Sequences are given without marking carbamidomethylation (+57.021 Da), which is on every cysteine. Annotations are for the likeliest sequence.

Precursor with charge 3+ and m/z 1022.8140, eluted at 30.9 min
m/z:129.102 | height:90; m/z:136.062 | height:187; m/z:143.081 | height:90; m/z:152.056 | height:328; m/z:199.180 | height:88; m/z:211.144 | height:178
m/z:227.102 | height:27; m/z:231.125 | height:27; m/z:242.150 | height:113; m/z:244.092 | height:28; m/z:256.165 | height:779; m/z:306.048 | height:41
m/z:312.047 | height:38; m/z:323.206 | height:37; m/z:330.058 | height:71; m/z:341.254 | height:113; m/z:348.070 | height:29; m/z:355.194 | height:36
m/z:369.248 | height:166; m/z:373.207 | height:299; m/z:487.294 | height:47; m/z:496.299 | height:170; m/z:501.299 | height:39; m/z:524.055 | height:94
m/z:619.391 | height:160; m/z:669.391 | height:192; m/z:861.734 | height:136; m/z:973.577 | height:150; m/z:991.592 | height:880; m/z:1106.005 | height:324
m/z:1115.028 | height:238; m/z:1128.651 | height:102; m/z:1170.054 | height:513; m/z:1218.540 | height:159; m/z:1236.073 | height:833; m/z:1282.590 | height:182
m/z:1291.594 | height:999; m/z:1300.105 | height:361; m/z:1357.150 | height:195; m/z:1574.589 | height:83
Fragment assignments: y1-H2O at 129.102, b2 at 143.081, int(PE) at 227.102, y4-H2O(2+) at 242.150, int(QD) at 244.092, b3 at 256.165, int(PPK) at 323.206, a4 at 341.254, y3-H2O at 355.194, b4 at 369.248, y3 at 373.207, y9-H2O(2+) at 487.294, y9(2+) at 496.299, y4 at 501.299, int(PPKPAK) at 619.391, y6 at 669.391, y9-H2O at 973.577, y9 at 991.592, y19-H3PO4(2+) at 1115.028, y10 at 1128.651, y23-H3PO4(2+) at 1357.150
Peptide candidates: {"AALIQDQS[Phospho]EEEEEEEKHPPKPAKPEK": "90%"}
Calculated monoisotopic mass: 3065.4231 Da; Share of listed intensity explained: 46%; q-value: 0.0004; Protein: ATP-binding cassette sub-family F member 1 (ABCF1, Q8NE71); Position in protein: 133-158; Neutral mass: 3065.420 Da; Peptide ends: one end was not made by the enzyme; Order not shown by the fragments: Q5-K16, P18-K20, P21-A22, P24-K26

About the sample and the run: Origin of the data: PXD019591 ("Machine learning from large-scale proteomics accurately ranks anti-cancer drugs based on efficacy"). Sample origin: Homo sapiens. Recorded for this sample: material: cancer cell line. Proteolysis: trypsin. Which instrument? Q Exactive Plus.